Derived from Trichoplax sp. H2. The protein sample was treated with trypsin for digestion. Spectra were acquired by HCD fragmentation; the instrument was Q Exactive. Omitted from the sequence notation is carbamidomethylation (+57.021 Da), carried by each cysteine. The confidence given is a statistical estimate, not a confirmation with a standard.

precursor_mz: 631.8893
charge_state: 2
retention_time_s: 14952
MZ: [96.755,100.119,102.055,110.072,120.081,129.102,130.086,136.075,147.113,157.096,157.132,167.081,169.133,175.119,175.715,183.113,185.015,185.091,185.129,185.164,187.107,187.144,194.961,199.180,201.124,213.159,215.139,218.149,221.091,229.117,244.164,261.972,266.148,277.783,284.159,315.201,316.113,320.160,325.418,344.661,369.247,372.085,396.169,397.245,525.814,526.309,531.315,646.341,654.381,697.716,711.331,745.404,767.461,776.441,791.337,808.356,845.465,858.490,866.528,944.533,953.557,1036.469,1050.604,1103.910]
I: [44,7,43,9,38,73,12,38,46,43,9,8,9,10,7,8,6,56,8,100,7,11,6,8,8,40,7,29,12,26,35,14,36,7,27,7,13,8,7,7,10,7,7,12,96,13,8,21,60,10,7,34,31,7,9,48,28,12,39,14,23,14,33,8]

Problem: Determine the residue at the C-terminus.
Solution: K (lysine).

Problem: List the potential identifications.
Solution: VLPSVLPEIAPK [secure, 99%]

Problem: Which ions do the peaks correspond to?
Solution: 102.055 (immonium E); 129.102 (y1-H2O); 130.086 (y1-NH3); 147.113 (y1); 185.164 (a2); 213.159 (b2); 244.164 (y2); 266.148 (PSV-H2O internal); 284.159 (PSV internal); 315.201 (y3); 369.247 (a4); 397.245 (b4); 525.814 (y10^2+); 654.381 (y6); 767.461 (y7); 866.528 (y8); 953.557 (y9); 1050.604 (y10)
Another precursor seems to contribute: ELHDANAGVELVDEALAK, charge 3, m/z 631.99; its peaks: 218.149 (y2); 531.315 (y5); 646.341 (y6); 745.404 (y7); 808.356 (b8); 858.490 (y8); 1036.469 (b10)